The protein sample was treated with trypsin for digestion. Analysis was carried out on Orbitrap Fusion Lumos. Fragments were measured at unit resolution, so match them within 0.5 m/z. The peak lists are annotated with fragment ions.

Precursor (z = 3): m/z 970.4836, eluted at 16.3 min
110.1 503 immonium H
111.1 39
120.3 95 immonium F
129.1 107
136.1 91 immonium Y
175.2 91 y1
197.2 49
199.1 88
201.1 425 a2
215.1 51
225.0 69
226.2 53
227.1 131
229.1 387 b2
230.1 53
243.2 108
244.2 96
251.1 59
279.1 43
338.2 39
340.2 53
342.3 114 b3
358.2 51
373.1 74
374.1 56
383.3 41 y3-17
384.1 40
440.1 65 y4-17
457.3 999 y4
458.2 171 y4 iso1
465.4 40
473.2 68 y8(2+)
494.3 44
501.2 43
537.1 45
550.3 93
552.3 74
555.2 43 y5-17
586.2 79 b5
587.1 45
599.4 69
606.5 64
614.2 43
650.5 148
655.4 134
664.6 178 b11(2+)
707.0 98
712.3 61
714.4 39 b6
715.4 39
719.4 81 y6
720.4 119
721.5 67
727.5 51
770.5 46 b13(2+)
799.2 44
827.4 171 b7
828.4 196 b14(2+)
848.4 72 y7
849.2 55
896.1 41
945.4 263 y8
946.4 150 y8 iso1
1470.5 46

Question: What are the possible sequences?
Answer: DLLEDKILYSHLVDYFPEFDGPQR
Chance of being right: 99%

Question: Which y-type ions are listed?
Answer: y1, y4, y6, y7 and y8.

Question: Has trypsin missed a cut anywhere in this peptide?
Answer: 1 in total, after K6.